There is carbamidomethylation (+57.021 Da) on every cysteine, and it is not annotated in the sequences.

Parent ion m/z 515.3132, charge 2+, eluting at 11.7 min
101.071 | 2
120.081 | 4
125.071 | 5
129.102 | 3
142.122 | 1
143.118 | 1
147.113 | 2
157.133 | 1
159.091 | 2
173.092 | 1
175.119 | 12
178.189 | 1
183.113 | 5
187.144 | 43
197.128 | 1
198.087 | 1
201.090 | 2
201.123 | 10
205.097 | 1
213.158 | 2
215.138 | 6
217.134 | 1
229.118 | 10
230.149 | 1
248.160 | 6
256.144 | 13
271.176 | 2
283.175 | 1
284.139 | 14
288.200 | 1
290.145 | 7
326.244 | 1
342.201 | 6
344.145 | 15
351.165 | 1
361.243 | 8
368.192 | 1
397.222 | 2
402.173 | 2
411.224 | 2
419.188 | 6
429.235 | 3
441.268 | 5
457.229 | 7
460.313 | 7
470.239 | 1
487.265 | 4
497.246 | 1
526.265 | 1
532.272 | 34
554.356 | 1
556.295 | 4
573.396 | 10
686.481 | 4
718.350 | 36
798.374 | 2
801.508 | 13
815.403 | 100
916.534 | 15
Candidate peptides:
- LDDIIVLTK - near certain, 99%
Mods: none
Calculated mass: 1028.6118 Da
Precursor error: +0.1 ppm
Share of listed intensity explained: 28%
Bond coverage: 8 of 8
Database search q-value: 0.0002
Neutral mass: 1028.612 Da
Order not shown by the fragments: none
Peaks accounted for: 129.10 is y1-18; 147.11 is y1; 201.12 is a2; 229.12 is b2; 230.15 is y2-18; 248.16 is y2; 326.24 is IIV internal; 342.20 is DII internal; 344.15 is b3; 361.24 is y3; 429.24 is a4; 441.27 is DIIV internal; 457.23 is b4; 460.31 is y4; 573.40 is y5; 686.48 is y6; 801.51 is y7; 916.53 is y8

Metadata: Sample conditions: material: cells. Protein cleavage by trypsin. The peptides were measured on Orbitrap Fusion Lumos.